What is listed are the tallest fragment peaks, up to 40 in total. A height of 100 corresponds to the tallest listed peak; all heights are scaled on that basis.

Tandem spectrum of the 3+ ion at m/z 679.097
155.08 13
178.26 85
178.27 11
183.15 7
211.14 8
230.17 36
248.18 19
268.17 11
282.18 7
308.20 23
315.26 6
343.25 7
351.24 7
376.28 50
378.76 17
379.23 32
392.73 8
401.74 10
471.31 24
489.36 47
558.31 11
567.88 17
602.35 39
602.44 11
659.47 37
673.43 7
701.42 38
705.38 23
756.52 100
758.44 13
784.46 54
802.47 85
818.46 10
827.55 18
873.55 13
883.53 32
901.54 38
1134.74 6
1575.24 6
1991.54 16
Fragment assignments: 376.28 is y_1 +K(+229.16) | 489.36 is y_2 +L | 602.44 is y_3 +I | 659.47 is y_4 +G | 756.52 is y_5 +P | 378.76 is y_5++ | 827.55 is y_6 +A | 1134.74 is y_9 +PPI | 567.88 is y_9++ | 343.25 is b_1 +(+229.16)-L | 471.31 is b_2 +Q | 602.35 is b_3 +M | 701.42 is b_4 +V | 802.47 is b_5 +T | 901.54 is b_6 +V | 784.46 is b_5-H2O | 883.53 is b_6-H2O | 315.26 is a_1 | 873.55 is a_6 | 673.43 is prec-NH3+++ | 155.08 is int. PG | 183.15 is int. PI-CO | 211.14 is int. PI | 268.17 is int. PGI | 282.18 is int. PIA | 308.20 is int. PPI | 379.23 is int. PPIA | 230.17 is intact tag
Peptide candidates:
#1 (+229.16)-LQMVTVPPIAPGILK(+229.16) | 99%
Molecular formula: C90[13C]8H169N19[15N]2O22S; Calculated monoisotopic mass: 2034.2681 Da; Backbone bonds with an ion: 12 of 14; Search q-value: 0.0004

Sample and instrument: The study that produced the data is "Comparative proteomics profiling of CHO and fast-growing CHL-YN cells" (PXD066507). The sample under study is from Cricetulus griseus. Recorded for this sample: tmt channels: CHO-K1-IgG cells, CHL-YN-IgG cells, lung tissue (triplicates); fraction: 23. Proteolytic enzyme: trypsin. For these measurements the instrument was Orbitrap Fusion Lumos and fragmentation was done by HCD.